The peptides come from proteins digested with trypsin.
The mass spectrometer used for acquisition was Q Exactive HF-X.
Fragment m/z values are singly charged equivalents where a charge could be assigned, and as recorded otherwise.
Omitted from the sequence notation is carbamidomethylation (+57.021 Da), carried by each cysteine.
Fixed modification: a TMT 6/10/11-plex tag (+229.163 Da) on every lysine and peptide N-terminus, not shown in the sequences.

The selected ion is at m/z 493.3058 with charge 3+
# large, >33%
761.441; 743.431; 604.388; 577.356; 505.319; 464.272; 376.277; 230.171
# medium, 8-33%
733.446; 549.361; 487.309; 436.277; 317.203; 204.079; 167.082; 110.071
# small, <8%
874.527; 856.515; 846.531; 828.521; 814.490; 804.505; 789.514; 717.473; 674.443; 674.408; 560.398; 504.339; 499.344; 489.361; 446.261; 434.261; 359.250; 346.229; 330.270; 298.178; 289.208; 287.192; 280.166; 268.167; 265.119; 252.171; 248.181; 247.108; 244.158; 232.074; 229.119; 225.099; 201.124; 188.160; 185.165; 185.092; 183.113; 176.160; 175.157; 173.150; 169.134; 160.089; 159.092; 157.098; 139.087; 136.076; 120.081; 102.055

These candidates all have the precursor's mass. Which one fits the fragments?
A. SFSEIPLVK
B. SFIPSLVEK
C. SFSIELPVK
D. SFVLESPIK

Candidate B: SFIPSLVEK. Matched b and y ions: 3 for A, 11 for B, 3 for C and 4 for D.

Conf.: near certain, 99%
Peaks accounted for: b3 at 577.356, y2 at 505.319, b2 at 464.272, y1 at 376.277, y3 at 604.388, cleaved tag at 230.171, b5-H2O at 743.431, b5 at 761.441, b1 at 317.203, a3 at 549.361, a2 at 436.277, int(PS-H2O) at 167.082, y2-H2O at 487.309, a5 at 733.446, int(PS) at 185.092, a6 at 846.531, y4 at 717.473, int(PS-CO) at 157.098, b2-H2O at 446.261, y5 at 804.505, int(SL) at 201.124, b6 at 874.527, immonium F at 120.081, int(IPS-H2O) at 280.166, y2-H2O²⁺ at 244.158, a1 at 289.208, immonium E at 102.055, b6-H2O at 856.515, int(IPS) at 298.178, b4 at 674.408, int(VE) at 229.119, int(SL-H2O) at 183.113, y1-NH3 at 359.250